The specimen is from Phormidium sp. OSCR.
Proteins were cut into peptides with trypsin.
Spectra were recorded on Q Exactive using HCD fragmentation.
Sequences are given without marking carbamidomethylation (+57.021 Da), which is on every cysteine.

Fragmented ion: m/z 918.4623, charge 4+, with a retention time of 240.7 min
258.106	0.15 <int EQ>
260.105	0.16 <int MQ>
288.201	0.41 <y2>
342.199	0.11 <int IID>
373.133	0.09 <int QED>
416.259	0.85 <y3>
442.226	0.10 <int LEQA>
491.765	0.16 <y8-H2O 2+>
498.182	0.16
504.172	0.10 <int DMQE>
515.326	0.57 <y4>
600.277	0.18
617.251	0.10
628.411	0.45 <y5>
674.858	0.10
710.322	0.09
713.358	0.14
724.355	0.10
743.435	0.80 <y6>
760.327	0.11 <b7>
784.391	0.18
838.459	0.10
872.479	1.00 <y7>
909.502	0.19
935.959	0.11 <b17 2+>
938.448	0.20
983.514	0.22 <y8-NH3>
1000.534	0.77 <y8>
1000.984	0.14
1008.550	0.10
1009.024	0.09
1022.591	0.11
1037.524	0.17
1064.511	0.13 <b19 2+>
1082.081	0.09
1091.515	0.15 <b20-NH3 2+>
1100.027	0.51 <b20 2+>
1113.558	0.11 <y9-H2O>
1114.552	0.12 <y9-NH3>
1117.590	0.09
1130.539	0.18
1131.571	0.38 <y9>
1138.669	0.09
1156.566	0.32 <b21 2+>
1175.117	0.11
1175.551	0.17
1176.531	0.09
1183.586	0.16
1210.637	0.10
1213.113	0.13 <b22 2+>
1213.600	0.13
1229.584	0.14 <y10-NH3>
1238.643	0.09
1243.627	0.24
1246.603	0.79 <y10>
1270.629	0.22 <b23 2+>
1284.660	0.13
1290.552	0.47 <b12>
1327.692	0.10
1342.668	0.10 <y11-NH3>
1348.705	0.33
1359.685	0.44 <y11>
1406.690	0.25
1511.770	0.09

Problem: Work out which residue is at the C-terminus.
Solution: R, that is, arginine.

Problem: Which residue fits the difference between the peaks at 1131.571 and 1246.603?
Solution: It works out to 115.032, which fits aspartate (D) (residue mass 115.027).

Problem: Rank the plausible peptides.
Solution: ANVNDM(+15.99)VSKAEDPEKILEQAIIDMQEDLVQLR [99%]

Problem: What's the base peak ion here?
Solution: Peak at m/z 872.479, assigned y7: the last 7 residues (EDLVQLR), charge 1+.

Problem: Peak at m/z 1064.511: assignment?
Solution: Peak m/z 1064.511 -> b19 2+: the first 19 residues (ANVNDMVSKAEDPEKILEQ), charge 2+.

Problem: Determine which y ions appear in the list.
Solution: y2, y3, y4, y5, y6, y7, y8, y9, y10 and y11.

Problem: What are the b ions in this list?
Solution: b7, b12, b17, b19, b20, b21, b22 and b23.